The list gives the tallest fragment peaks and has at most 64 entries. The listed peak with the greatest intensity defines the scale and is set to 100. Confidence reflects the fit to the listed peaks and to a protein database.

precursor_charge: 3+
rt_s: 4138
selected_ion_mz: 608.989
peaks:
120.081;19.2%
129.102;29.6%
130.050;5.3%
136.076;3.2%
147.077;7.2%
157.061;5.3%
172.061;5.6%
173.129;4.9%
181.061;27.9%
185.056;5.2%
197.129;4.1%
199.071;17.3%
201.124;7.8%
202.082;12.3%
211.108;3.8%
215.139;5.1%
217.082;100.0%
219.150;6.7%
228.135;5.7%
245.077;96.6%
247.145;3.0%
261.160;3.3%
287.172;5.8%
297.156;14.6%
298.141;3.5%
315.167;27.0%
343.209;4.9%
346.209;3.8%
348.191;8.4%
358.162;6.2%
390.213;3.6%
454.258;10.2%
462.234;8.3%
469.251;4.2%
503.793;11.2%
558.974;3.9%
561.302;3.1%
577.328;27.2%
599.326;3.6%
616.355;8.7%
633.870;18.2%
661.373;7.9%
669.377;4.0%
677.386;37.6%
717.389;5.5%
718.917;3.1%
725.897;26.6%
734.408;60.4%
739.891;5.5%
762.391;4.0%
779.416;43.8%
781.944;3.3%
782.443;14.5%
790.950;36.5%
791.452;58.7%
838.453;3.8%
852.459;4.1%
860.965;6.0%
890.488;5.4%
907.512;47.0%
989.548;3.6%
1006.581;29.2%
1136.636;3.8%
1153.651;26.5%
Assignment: DELNSLFVKYNRKAQ
Confidence: 0.99
Could also be: none found
Modifications: none; Intensity explained: 83%; Bond coverage: 11 of 14; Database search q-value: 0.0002; Measured neutral mass: 1823.945 Da; Residues the ladder does not order: D1-E2, N11-R12, K13-A14
What each peak is:
- a2, 217.082
- b2, 245.077
- y12^2, 734.408
- y13^2 13C, 791.452
- y7, 907.512
- y6, 779.416
- y11^2, 677.386
- y13^2, 790.950
- y8, 1006.581
- y9^2, 577.328
- internal-LNS, 315.167
- y12-NH3^2, 725.897
- y9, 1153.651
- F immonium, 120.081
- y10^2, 633.870
- internal-LNS-H2O, 297.156
- y13-NH3^2, 782.443
- internal-NS, 202.082
- y8^2, 503.793
- y7^2, 454.258
- y5, 616.355
- internal-SLF, 348.191
- internal-NSLF, 462.234
- internal-SL, 201.124
- y1, 147.077
- internal-FV-CO, 219.150
- b3, 358.162
- internal-LN, 228.135
- y7-NH3, 890.488
- y1-NH3, 130.050
- internal-SL-CO, 173.129
- y6-NH3, 762.391
- y3, 346.209
- y8-NH3, 989.548
- y5-NH3, 599.326
- y6^2, 390.213
- internal-LF, 261.160
- y13-H2O^2, 781.944
- Y immonium, 136.076
- internal-FV, 247.145

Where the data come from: Digestion of the proteins employed Asp-N. Fragmentation was carried out by HCD, with Orbitrap Exploris 480 as the instrument.